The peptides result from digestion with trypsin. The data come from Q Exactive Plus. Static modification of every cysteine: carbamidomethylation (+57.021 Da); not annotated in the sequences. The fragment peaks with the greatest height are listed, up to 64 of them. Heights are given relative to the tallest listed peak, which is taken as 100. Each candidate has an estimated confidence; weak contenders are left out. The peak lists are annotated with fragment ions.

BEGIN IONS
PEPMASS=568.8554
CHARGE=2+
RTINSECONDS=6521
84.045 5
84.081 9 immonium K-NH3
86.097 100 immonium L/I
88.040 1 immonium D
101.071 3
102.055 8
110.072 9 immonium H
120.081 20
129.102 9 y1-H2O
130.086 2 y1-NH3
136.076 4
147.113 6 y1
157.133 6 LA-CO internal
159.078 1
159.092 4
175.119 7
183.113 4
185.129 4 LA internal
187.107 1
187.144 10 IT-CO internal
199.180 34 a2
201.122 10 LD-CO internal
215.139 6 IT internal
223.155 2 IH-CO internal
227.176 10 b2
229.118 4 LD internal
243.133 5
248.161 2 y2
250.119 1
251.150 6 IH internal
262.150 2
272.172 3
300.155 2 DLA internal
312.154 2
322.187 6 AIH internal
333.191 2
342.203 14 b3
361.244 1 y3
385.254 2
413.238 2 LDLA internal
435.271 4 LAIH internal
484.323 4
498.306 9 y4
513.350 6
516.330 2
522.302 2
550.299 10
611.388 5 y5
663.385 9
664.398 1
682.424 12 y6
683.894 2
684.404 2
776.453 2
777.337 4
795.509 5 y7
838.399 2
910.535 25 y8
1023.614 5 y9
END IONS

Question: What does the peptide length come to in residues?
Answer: Its length is 10 residues.

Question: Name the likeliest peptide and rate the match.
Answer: LLDLAIHITK
Conf.: 99%

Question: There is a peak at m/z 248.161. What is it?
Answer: Ion y2 is the peak at m/z 248.161: the last 2 residues (TK), charge 1+.

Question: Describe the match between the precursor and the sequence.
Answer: Against the calculated m/z of 568.8555, the error is -0.2 ppm.

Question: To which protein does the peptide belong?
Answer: Glyceraldehyde-3-phosphate dehydrogenase (PBANKA_1326400, A0A509AQ04), residues 327 to 336.